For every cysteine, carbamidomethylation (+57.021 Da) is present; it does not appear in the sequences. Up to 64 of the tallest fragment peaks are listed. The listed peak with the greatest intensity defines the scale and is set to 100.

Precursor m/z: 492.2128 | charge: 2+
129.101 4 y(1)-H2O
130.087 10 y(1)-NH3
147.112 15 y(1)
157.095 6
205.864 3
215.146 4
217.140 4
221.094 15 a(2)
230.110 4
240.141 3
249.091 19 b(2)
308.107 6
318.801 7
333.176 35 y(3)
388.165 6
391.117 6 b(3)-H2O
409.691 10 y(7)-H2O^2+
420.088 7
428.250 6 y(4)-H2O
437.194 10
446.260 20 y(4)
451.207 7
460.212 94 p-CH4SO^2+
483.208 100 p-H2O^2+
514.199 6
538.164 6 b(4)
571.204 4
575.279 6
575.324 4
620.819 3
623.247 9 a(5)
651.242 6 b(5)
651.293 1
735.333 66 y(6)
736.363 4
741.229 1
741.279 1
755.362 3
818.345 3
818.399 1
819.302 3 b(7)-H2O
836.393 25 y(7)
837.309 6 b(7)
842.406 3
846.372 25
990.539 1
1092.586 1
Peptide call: M[Oxidation]TCEIGEK
Match probability: 0.99
Modifications: oxidation on M1 | Elemental formula: C38H66N10O16S2 | Monoisotopic mass: 982.4100 Da | Precursor error: +1.1 ppm | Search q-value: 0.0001 | Protein: phosphopyruvate hydratase (CEY00_Acc24941, A0A2R6PX58) | Residues: 315-322 | Organism: Actinidia chinensis | Precursor neutral mass: 982.411 Da

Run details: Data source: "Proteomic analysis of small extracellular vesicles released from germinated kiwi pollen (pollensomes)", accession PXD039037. organism=Actinidia chinensis. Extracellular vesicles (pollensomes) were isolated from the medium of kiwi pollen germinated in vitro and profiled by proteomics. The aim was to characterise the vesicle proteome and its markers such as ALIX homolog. Sample conditions: material: extracellular vesicles from pollen; treatment: germinated pollen; medium: germination medium (10% sucrose, boric acid, calcium nitrate). Proteolytic enzyme: trypsin. The instrument was TripleTOF 6600.